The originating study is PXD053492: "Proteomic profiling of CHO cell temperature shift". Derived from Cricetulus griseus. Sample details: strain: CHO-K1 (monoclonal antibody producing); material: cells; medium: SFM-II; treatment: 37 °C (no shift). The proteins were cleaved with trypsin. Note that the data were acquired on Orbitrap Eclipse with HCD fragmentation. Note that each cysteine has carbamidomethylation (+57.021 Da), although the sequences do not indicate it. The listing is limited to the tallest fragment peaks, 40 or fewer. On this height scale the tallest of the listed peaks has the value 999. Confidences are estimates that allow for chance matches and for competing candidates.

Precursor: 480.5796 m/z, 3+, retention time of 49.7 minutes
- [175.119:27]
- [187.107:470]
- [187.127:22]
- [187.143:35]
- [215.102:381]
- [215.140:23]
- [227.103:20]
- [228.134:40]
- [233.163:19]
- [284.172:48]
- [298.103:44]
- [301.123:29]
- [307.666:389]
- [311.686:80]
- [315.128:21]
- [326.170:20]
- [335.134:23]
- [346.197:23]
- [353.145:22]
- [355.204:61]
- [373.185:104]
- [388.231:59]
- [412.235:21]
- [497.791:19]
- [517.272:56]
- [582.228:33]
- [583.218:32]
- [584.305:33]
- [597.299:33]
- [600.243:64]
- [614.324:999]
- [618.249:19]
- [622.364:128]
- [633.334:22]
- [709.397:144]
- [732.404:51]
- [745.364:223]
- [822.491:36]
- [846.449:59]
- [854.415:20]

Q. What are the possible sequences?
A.
1. QGEMATISPLQHK, 0.99

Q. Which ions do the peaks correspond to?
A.
* 284.172 = y2
* 412.235 = y3
* 622.364 = y5
* 311.686 = y5 2+
* 709.397 = y6
* 355.204 = y6 2+
* 822.491 = y7
* 497.791 = y9 2+
* 315.128 = b3
* 618.249 = b6
* 346.197 = y6-H2O 2+
* 298.103 = b3-NH3
* 600.243 = b6-H2O
Likely interfering peptide: DVMPEVNR, charge 2, m/z 480.23; its peaks: y1 175.119, b2 215.102, y3 388.231, y4 517.272, y5 614.324, y6 745.364